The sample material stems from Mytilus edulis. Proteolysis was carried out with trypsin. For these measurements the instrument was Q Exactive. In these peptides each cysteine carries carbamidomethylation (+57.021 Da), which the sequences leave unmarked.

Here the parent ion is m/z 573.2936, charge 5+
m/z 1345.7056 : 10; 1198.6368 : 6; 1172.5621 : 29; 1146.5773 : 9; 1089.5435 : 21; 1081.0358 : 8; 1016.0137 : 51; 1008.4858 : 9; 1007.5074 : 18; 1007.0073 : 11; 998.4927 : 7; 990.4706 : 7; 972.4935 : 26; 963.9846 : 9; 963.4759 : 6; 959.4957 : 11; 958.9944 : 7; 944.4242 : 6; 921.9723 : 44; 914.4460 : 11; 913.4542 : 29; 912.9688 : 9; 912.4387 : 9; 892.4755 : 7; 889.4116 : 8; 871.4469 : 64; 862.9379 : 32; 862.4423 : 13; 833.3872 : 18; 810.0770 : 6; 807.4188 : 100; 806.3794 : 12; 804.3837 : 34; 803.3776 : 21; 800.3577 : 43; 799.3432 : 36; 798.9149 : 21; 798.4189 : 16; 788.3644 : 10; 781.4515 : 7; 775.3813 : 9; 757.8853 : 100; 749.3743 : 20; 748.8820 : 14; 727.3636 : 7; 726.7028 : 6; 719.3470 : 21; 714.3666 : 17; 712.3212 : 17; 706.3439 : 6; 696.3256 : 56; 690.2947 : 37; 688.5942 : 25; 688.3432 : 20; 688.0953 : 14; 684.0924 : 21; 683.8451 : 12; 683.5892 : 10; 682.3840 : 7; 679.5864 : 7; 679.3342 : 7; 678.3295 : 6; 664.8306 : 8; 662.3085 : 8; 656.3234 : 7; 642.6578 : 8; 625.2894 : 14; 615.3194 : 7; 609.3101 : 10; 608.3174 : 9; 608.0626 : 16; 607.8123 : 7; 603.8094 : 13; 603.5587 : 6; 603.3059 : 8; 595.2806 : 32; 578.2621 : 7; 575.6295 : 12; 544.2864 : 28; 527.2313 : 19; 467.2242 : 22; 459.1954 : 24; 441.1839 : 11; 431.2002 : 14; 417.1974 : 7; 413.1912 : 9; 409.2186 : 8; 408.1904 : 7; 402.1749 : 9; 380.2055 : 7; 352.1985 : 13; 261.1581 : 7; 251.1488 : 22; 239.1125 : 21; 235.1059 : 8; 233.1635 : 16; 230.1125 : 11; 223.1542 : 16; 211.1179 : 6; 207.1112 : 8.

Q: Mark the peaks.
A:
467.2242: y3
595.2806: y4
696.3256: y5
833.3872: y6
417.1974: y6^2
1172.5621: y9
664.8306: y10^2
714.3666: y11^2
757.8853: y12^2
807.4188: y13^2
871.4469: y14^2
921.9723: y15^2
972.4935: y16^2
1016.0137: y17^2
1089.5435: y18^2
726.7028: y18^3
810.0770: y20^3
578.2621: y4-NH3
408.1904: y6-H2O^2
944.4242: y7-H2O
656.3234: y10-NH3^2
748.8820: y12-H2O^2
749.3743: y12-NH3^2
798.4189: y13-H2O^2
798.9149: y13-NH3^2
862.4423: y14-H2O^2
862.9379: y14-NH3^2
912.9688: y15-H2O^2
913.4542: y15-NH3^2
963.9846: y16-NH3^2
1007.5074: y17-NH3^2
1081.0358: y18-NH3^2
1007.0073: b18-NH3^2
207.1112: int(FS-CO)
211.1179: int(TH-CO)
223.1542: int(HL-CO)
230.1125: int(TQ)
233.1635: int(LF-CO)
235.1059: int(FS)
239.1125: int(TH)
251.1488: int(HL)
261.1581: int(LF)
352.1985: int(THL)
402.1749: int(YTH)
459.1954: int(GYTH)
706.3439: int(PLEHTQ)

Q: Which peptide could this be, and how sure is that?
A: IGYTHLFSTTQVSVRPLEHTQYER
P(correct): 99%
Probable co-eluting peptide: HGQGFYLLSSSEYAR (3+), giving y3 409.2186, b5 527.2313, y5 625.2894, b6 690.2947, y6 712.3212, b7 803.3776, y8 912.4387